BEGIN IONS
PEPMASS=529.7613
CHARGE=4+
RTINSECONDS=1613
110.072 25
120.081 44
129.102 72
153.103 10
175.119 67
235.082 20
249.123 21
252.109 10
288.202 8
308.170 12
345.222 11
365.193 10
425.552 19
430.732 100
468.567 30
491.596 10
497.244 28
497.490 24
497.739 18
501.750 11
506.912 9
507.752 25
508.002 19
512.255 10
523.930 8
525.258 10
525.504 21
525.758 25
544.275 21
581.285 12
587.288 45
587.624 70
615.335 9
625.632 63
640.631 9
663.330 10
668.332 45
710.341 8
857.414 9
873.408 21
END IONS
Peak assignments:
175.119 → y1
345.222 → y3
430.732 → y7++
425.552 → y10+++
468.567 → y11+++
544.275 → y13+++
587.288 → y14+++
625.632 → y15+++
668.332 → y16+++
525.258 → parent-H2O++++
525.504 → parent-NH3++++
525.758 → parent-NH3++++ 13C
587.624 → y14+++ 13C
First choice: (+42.01)-AKDELNEREETREEAVR
Est. probability: 99%
Modified residues: acetylation on the N-terminus
Elemental formula: C85H142N28O35
Theoretical neutral mass: 2115.0192 Da
Error: -1.5 ppm
Share of listed intensity explained: 53%
Precursor neutral mass: 2115.016 Da
Stretches of unproven order: L5-N6, R8-E10, T11-E14, A15-V16

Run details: The analysed material came from Homo sapiens. Cleavage enzyme: trypsin. Which fragmentation method? HCD.